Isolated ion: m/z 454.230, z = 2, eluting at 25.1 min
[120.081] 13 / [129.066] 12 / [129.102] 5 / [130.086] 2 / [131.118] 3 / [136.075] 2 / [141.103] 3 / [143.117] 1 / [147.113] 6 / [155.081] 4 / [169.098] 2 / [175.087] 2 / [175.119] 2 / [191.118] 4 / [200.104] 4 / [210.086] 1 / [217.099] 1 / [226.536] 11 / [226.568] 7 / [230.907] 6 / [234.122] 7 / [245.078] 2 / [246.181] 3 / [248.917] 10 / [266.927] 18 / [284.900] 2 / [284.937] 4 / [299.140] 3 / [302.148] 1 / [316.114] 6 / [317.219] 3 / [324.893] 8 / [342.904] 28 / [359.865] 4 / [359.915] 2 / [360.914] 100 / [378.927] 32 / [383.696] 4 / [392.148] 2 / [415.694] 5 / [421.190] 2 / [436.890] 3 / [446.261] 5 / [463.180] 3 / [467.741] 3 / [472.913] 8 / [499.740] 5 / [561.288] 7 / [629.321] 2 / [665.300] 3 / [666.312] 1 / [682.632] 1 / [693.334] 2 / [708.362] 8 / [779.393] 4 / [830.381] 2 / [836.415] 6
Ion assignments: 120.081 (imm(F)), 129.066 (b2), 129.102 (y1-H2O), 130.086 (y1-NH3), 147.113 (y1), 200.104 (b3), 246.181 (y2), 317.219 (y3), 446.261 (y4), 561.288 (y5), 708.362 (y6), 779.393 (y7), 836.415 (y8)
Suggested sequence: AGAFDEAVK 0.99
Calculated mass: 906.4447 Da
Backbone bonds with an ion: 8 of 8
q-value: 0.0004
Source protein: NAD-binding protein (FOMPIDRAFT_117227, S8FC51)

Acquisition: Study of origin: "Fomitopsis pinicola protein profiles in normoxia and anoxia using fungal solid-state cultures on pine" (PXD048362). This one is from Fomitopsis pinicola. Digest: trypsin. Spectra were acquired on Orbitrap Exploris 480.